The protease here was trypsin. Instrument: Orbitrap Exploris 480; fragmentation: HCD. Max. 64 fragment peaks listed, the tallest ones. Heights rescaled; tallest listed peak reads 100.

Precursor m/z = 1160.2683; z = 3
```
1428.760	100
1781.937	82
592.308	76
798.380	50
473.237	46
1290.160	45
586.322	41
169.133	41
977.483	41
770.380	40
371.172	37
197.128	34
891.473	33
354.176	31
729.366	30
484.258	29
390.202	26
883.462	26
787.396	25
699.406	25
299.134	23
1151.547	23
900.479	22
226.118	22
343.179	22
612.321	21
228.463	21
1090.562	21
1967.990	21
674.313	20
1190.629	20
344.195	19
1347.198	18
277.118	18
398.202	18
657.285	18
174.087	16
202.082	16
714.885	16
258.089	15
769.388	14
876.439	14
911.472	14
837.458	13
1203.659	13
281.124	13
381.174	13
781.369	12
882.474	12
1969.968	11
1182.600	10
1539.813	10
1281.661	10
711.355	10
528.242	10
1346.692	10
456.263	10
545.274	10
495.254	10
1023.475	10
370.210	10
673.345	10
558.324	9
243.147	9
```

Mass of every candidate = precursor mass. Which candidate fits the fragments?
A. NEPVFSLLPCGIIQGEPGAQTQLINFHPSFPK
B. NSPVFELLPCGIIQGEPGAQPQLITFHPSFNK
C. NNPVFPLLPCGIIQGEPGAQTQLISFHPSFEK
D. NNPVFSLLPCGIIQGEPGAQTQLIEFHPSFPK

Candidate B. Matched b and y ions: 10 for A, 21 for B, 0 for C and 0 for D.

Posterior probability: 0.99
Fragment matches: 495.254: y4 | 592.308: y5 | 729.366: y6 | 876.439: y7 | 977.483: y8 | 1090.562: y9 | 1203.659: y10 | 1428.760: y12 | 714.885: y12(2+) | 1781.937: y16 | 891.473: y16(2+) | 1967.990: y18 | 1290.160: y24(2+) | 1346.692: y25(2+) | 202.082: b2 | 299.134: b3 | 398.202: b4 | 545.274: b5 | 674.313: b6 | 787.396: b7 | 900.479: b8 | 711.355: y6-H2O | 281.124: b3-H2O | 381.174: b4-NH3 | 528.242: b5-NH3 | 657.285: b6-NH3 | 769.388: b7-H2O | 882.474: b8-H2O | 883.462: b8-NH3 | 174.087: a2 | 370.210: a4 | 169.133: internal-PV-CO | 197.128: internal-PV | 226.118: internal-QP | 258.089: internal-PCG | 277.118: internal-FE | 344.195: internal-PVF | 354.176: internal-QPQ | 371.172: internal-LPCG | 390.202: internal-FEL | 473.237: internal-PVFE | 484.258: internal-PCGII | 586.322: internal-PVFEL | 699.406: internal-PVFELL | 1347.198: y25(2+) isotope